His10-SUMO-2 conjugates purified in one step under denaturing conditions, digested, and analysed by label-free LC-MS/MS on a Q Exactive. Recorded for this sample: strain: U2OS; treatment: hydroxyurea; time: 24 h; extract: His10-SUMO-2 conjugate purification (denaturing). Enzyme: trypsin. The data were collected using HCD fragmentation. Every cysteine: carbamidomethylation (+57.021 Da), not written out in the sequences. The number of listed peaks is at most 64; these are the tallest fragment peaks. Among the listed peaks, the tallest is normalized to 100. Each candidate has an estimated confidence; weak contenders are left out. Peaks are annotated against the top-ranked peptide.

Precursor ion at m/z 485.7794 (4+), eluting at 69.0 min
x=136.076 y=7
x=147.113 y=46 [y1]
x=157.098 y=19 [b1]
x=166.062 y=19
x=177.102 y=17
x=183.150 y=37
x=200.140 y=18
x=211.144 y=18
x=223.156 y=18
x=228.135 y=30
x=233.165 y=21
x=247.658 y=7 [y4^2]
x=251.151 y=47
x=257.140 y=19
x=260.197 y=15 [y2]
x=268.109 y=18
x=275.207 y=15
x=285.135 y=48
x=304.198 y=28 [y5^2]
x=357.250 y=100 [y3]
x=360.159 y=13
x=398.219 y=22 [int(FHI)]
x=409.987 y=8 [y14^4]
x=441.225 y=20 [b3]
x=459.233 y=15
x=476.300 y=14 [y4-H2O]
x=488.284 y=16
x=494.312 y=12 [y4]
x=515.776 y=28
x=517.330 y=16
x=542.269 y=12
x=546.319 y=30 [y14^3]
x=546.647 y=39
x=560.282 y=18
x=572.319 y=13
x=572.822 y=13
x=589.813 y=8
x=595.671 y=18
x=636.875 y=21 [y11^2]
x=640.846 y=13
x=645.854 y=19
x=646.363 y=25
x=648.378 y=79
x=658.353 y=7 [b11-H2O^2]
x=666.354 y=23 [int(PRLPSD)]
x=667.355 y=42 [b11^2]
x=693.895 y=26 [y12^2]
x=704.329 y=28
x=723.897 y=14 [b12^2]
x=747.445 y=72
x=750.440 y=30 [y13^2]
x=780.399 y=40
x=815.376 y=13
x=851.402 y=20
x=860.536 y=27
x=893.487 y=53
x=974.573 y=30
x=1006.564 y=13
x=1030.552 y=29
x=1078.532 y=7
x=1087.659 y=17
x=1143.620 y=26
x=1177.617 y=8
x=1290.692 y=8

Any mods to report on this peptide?
Reportable modification: yes; carbamylation on the N-terminus.

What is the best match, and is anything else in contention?
1. (+43.01)-IFHINPRLPSDLHPIK (99%)